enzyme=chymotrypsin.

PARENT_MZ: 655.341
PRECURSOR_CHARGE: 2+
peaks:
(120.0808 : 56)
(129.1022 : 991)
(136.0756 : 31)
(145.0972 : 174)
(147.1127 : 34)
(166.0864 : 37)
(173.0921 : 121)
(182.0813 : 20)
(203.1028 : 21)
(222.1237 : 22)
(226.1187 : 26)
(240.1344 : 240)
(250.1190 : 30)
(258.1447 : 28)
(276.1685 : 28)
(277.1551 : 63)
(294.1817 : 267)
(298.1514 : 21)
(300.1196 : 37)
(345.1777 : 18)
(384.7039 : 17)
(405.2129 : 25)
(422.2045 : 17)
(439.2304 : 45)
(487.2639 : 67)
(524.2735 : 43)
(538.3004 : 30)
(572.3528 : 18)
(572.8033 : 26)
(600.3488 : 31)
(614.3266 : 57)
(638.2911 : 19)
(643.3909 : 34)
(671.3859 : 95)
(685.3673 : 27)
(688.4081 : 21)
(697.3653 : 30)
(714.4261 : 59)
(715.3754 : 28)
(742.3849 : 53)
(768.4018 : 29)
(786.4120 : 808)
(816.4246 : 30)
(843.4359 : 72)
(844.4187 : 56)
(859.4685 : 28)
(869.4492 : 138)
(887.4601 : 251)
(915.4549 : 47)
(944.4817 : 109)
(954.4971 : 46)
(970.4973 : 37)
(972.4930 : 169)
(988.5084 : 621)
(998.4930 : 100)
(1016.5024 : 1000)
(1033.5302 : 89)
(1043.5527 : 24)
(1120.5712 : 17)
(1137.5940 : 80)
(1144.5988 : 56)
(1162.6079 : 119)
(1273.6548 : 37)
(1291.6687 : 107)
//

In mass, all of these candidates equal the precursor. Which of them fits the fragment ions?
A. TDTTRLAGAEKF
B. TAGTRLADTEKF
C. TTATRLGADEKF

B: TAGTRLADTEKF. Series b and y, matched ions: 7 for A, 13 for B and 7 for C.

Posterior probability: 99%
Interpreted peaks:
* 1016.50 = b_10
* 786.41 = b_8
* 988.51 = a_10
* 294.18 = y_2
* 887.46 = b_9
* 240.13 = EK-H2O internal
* 145.10 = a_2
* 869.45 = b_9-H2O
* 173.09 = b_2
* 998.49 = b_10-H2O
* 671.39 = b_7
* 1137.59 = y_10
* 487.26 = b_5
* 277.16 = y_2-NH3
* 120.08 = immonium F
* 1144.60 = b_11
* 524.27 = y_4
* 166.09 = y_1
* 643.39 = a_7
* 600.35 = b_6
* 768.40 = b_8-H2O
* 859.47 = a_9
* 258.14 = EK internal
* 572.80 = b_11^2
* 405.21 = y_3-H2O
* 572.35 = a_6
* 1120.57 = y_10-NH3
* 384.70 = b_8-H2O^2